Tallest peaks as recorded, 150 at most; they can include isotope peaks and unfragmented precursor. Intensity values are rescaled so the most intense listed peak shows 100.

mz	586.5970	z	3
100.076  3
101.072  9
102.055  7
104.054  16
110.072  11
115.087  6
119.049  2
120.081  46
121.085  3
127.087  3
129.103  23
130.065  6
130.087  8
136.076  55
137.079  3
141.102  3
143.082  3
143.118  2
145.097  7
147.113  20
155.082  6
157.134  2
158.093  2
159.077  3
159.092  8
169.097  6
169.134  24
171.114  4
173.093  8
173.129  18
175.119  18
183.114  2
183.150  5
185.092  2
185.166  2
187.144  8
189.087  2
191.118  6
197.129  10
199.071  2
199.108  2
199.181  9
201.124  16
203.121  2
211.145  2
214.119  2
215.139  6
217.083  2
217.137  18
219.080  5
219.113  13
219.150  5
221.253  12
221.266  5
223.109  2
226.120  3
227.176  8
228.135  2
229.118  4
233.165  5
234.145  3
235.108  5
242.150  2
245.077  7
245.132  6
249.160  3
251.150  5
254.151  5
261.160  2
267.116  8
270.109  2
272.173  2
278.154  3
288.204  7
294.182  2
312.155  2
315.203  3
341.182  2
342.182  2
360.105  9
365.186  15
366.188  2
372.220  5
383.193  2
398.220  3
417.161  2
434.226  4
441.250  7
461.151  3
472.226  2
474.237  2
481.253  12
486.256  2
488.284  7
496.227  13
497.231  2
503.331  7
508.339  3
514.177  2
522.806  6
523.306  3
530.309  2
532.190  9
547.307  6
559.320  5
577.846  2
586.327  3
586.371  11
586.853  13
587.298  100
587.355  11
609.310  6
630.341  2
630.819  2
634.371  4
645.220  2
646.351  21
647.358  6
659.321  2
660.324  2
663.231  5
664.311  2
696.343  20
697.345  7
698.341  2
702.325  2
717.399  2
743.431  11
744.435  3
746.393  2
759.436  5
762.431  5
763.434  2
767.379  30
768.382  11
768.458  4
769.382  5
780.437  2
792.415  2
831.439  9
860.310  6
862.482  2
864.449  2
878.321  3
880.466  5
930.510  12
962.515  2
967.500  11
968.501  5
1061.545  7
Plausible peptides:
1. ATDEDMQSLASLMSMK: secure, 99%
Modified residues: none
Chemical formula: C70H120N18O28S3
Calculated mass: 1756.7682 Da
Explained intensity: 26%
Protein match: EH domain-binding protein 1 (EHBP1, Q8NDI1)
Residues: 164-179
Organism: Homo sapiens
Fragment assignments:
mz,ion
147.113,y1
278.154,y2
365.186,y3
496.227,y4
609.310,y5
696.343,y6
767.379,y7
880.466,y8
967.500,y9
173.093,b2
417.161,b4
532.190,b5
663.231,b6
878.321,b8
129.103,y1-H2O
130.087,y1-NH3
155.082,b2-H2O
270.109,b3-H2O
514.177,b5-H2O
645.220,b6-H2O
860.310,b8-H2O
145.097,a2
360.105,internal DED
461.151,internal TDED
101.072,Imm-Q
102.055,Imm-E
104.054,Imm-M
366.188,y3 isotope
497.231,y4 isotope
697.345,y6 isotope
698.341,y6 2nd isotope
768.382,y7 isotope
769.382,y7 2nd isotope
968.501,y9 isotope

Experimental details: organism=Homo sapiens. Sample details: material: kidney tissue; method: LC-MS/MS, Q Exactive HF. Digestion enzyme: trypsin. How were the ions fragmented? By HCD.